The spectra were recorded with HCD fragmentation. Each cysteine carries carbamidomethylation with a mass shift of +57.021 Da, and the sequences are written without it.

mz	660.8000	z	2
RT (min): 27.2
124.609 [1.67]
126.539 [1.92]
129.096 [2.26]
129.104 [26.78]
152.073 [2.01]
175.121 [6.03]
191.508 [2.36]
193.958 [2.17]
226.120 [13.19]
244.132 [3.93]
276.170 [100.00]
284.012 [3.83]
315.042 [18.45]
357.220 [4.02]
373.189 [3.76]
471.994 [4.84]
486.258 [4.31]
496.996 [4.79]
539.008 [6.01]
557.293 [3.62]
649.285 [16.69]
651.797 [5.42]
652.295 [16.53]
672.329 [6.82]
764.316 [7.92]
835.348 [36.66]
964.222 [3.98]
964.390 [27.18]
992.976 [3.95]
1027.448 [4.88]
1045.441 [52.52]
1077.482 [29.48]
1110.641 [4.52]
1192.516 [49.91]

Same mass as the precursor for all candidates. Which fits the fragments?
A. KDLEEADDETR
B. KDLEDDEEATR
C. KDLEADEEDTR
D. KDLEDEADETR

C

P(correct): 0.90
Labelled peaks:
ion	m/z
y1	175.121
y2	276.170
y5	649.285
y6	764.316
y7	835.348
y8	964.390
y9	1077.482
y10	1192.516
b2	244.132
b3	357.220
b4	486.258
b5	557.293
b6	672.329
b9	1045.441
y3-H2O	373.189
b2-H2O	226.120
b9-H2O	1027.448
precursor-H2O++	651.797
precursor-NH3++	652.295